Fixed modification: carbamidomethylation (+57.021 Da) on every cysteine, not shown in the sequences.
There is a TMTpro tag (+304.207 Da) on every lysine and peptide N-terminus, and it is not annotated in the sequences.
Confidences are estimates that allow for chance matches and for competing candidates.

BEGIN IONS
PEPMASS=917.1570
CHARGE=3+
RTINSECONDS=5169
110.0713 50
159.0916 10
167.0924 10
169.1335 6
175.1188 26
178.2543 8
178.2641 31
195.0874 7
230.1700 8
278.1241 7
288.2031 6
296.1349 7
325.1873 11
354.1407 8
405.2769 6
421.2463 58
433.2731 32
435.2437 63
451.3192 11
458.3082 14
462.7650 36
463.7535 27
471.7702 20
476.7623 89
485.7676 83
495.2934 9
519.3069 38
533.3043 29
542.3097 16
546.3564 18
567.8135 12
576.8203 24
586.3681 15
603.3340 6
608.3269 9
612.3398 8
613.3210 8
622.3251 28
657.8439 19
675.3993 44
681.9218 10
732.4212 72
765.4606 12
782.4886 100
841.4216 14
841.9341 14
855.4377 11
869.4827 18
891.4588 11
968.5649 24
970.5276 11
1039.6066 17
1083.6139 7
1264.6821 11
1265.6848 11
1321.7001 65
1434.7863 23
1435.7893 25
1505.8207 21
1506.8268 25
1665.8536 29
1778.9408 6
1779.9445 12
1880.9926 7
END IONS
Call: not identified
Neutral mass: 2748.449 Da

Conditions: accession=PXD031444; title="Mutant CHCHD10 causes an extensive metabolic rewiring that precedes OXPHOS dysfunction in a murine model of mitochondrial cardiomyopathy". The biological source of the sample is Mus musculus. Sample conditions: material: heart. Cleavage enzyme: trypsin. Instrument: Orbitrap Fusion Lumos, HCD.